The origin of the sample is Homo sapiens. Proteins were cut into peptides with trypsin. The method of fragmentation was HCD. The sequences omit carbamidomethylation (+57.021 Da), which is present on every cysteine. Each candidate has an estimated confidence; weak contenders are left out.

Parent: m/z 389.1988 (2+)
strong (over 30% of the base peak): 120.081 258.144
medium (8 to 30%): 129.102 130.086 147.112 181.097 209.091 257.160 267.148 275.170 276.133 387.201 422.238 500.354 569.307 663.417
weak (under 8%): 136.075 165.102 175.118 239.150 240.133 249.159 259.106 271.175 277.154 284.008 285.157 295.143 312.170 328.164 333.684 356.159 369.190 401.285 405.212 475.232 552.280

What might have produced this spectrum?
[Gln->pyro-Glu]-QPFFQK [confident, 99%]

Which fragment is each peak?
147.112 → y1
275.170 → y2
422.238 → y3
569.307 → y4
285.157 → y4^2+
333.684 → y5^2+
209.091 → b2
356.159 → b3
129.102 → y1-18
130.086 → y1-17
257.160 → y2-18
258.144 → y2-17
405.212 → y3-17
552.280 → y4-17
181.097 → a2
328.164 → a3
267.148 → int(FF-28)
276.133 → int(FQ)
295.143 → int(FF)
120.081 → imm F

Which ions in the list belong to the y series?
y1, y2, y3, y4 and y5.